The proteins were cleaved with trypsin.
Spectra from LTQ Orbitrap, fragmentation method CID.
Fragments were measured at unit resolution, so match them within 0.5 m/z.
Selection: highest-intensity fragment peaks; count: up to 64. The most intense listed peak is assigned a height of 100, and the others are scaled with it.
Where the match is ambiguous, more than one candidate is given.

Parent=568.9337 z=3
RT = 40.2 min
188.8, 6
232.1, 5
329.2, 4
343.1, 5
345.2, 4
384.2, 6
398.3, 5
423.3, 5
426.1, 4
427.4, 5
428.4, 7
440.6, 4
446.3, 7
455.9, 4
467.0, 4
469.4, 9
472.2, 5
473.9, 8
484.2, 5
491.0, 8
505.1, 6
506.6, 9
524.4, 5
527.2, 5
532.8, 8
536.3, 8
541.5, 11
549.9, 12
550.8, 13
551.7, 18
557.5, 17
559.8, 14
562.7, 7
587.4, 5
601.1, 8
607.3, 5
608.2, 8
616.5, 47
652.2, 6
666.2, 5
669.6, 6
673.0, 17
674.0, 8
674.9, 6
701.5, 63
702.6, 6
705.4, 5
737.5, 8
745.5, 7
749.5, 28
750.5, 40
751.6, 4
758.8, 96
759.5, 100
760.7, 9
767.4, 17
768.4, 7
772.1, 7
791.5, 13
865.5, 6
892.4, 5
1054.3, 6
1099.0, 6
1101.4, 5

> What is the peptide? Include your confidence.
GMDGLLHITDM(ox)SWGR
Confidence: 99%

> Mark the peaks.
{"232.1": "y2", "652.2": "y5", "767.4": "y6", "559.8": "y9^2", "616.5": "y10^2", "673.0": "y11^2", "701.5": "y12^2", "758.8": "y13^2", "506.6": "y13^3", "549.9": "y14^3", "587.4": "b6", "527.2": "b10^2", "737.5": "b13^2", "550.8": "y9-18^2", "343.1": "b4-18", "768.4": "y6 M+1"}

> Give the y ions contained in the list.
y2, y5, y6, y9, y10, y11, y12, y13 and y14.

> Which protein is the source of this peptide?
30S ribosomal protein S1 (Amuc_0247, B2UME1), residues 207 to 221.

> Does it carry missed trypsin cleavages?
Zero.

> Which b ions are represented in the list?
b6, b10 and b13.